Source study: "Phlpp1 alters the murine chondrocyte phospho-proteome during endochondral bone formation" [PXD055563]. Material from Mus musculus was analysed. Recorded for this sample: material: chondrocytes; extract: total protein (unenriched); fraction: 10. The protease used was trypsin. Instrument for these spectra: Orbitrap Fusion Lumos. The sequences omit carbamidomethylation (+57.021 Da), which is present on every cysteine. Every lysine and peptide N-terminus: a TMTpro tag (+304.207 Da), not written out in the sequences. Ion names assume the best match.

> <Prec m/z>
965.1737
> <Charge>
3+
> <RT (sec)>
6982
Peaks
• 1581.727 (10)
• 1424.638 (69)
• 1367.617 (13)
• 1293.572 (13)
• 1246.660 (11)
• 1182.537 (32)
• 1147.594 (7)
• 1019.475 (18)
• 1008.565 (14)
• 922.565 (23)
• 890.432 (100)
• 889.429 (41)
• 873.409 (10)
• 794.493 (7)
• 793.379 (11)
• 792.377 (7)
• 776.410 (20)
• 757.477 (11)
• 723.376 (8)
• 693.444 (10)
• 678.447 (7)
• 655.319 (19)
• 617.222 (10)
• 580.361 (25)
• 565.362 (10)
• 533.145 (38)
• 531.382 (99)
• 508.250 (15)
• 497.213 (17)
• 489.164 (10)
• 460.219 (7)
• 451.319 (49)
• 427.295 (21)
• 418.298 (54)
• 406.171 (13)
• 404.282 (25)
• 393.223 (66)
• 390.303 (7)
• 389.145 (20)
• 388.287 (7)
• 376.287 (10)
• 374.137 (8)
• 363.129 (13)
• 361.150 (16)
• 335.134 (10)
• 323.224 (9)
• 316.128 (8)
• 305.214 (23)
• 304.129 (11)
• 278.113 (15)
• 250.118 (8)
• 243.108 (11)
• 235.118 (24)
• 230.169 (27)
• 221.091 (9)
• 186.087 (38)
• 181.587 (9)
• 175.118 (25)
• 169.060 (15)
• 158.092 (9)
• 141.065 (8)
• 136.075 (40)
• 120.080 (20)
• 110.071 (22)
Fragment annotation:
m/z 451.32: y1 +K
m/z 580.36: y2 +E
m/z 693.44: y3 +L
m/z 794.49: y4 +T
m/z 418.30: b1 +L
m/z 531.38: b2 +I
m/z 757.48: b4 +PE
m/z 1147.59: b7 +M(+15.99)DQ
m/z 1246.66: b8 +V
m/z 390.30: a1
m/z 374.14: int PEM(+15.99)
m/z 489.16: int PEM(+15.99)D
m/z 617.22: int PEM(+15.99)DQ
m/z 120.08: immonium F
m/z 305.21: intact tag
Potential peptides:
  LIPEM(+15.99)DQVFTEVEM(+15.99)TTLEK [firm, 99%]
Modifications: oxidation on M5 and oxidation on M14 | Elemental formula: C115[13C]14H211N23[15N]4O42S2 | Calculated monoisotopic mass: 2892.4997 Da | Error: -0.2 ppm | Share of listed intensity explained: 26% | Bond coverage: 9 of 18 | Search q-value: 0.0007 | Protein: Hypoxia up-regulated protein 1 (Hyou1, Q9JKR6) | Protein positions: 841-859 | Observed mass: 2892.499 Da